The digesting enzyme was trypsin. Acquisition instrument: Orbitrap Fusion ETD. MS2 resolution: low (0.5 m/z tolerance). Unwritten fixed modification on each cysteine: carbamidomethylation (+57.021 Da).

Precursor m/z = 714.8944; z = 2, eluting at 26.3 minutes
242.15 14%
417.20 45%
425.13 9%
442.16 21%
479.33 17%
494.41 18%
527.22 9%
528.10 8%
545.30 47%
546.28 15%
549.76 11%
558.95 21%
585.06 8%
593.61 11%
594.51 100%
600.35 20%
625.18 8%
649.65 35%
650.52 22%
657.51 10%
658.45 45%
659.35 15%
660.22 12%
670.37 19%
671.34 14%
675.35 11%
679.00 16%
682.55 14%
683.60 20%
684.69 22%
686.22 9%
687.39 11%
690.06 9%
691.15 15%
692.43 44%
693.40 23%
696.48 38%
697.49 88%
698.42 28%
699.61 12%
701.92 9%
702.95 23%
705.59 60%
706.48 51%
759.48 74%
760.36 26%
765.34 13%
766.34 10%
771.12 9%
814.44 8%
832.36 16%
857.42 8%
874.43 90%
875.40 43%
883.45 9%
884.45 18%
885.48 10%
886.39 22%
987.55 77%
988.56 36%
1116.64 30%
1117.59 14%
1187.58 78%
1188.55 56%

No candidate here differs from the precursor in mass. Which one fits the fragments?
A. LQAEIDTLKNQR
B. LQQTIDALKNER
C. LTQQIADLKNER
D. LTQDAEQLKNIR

LQAEIDTLKNQR, listed as A.

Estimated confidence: near certain
Matched peaks: 417.20 is y3 | 545.30 is y4 | 759.48 is y6 | 874.43 is y7 | 987.55 is y8 | 494.41 is y8²⁺ | 1116.64 is y9 | 558.95 is y9²⁺ | 1187.58 is y10 | 594.51 is y10²⁺ | 242.15 is b2 | 442.16 is b4 | 670.37 is b6 | 884.45 is b8 | 857.42 is y7-NH3 | 425.13 is b4-NH3 | 527.22 is a5 or y4-H2O | 658.45 is y5 or y11²⁺ | 705.59 is precursor-H2O²⁺ | 546.28 is y4 M+1 | 760.36 is y6 M+1 | 875.40 is y7 M+1 | 885.48 is b8 M+1 | 988.56 is y8 M+1 | 1117.59 is y9 M+1 | 1188.55 is y10 M+1